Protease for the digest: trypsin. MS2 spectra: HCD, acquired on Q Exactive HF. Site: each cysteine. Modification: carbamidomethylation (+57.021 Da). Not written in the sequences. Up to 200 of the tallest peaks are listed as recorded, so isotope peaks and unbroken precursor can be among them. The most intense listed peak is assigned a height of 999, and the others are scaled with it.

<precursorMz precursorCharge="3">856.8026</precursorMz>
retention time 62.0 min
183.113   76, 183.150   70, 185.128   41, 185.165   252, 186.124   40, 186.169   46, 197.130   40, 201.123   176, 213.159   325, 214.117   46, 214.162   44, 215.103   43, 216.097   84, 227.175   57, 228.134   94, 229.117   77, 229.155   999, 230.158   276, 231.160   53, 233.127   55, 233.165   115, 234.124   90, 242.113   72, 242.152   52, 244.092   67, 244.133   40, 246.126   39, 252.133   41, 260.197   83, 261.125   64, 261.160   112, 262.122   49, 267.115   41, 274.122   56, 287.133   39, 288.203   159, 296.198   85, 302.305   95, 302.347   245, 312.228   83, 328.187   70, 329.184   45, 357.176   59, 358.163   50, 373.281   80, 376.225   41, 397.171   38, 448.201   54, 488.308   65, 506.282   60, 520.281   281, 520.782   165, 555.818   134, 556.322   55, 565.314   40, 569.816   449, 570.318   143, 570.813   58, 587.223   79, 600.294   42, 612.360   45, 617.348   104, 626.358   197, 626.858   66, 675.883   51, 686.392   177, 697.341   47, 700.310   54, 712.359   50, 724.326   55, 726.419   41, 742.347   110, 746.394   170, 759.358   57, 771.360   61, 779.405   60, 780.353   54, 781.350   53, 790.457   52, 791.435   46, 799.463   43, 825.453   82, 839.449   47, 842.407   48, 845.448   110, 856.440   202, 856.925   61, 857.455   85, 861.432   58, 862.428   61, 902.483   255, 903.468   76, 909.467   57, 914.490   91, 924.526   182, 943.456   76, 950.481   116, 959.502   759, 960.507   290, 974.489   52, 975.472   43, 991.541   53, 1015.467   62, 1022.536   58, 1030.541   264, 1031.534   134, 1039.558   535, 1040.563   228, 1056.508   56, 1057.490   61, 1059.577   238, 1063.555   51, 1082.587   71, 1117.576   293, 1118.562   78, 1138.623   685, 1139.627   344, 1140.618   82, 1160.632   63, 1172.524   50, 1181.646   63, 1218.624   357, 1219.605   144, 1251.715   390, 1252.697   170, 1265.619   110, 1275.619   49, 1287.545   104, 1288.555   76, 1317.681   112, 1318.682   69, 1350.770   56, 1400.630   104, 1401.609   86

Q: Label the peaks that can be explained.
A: 183.113 internal SL-H2O, 185.165 internal LV-CO, 186.169 internal LV-CO 13C, 201.123 internal SL, 213.159 internal LV, 214.117 internal GGV, 214.162 internal LV 13C, 215.103 internal VD, 216.097 internal SAG, 227.175 internal II, 228.134 internal VQ, 229.117 internal VE, 233.165 a2, 260.197 y2, 261.160 b2, 312.228 internal VIV, 328.187 internal LVD, 358.163 internal VEE, 373.281 y3, 488.308 y4, 520.281 b9^2, 520.782 b9^2 13C, 569.816 b10^2, 570.318 b10^2 13C, 617.348 y5, 626.358 b11^2, 626.858 b11^2 13C, 675.883 b12^2, 726.419 b13^2, 746.394 y6, 825.453 b7, 845.448 y7, 902.483 y8, 924.526 b8, 959.502 y9, 960.507 y9 13C, 1022.536 b9-NH3, 1030.541 y10, 1039.558 b9, 1040.563 b9 13C, 1117.576 y11, 1138.623 b10, 1139.627 b10 13C, 1218.624 y12, 1251.715 b11, 1317.681 y13, 1318.682 y13 13C, 1350.770 b12

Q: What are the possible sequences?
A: FLVQHSLVDVIVTSAGGVEEDIIK
P(correct): 99%

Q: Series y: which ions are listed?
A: y2, y3, y4, y5, y6, y7, y8, y9, y10, y11, y12 and y13.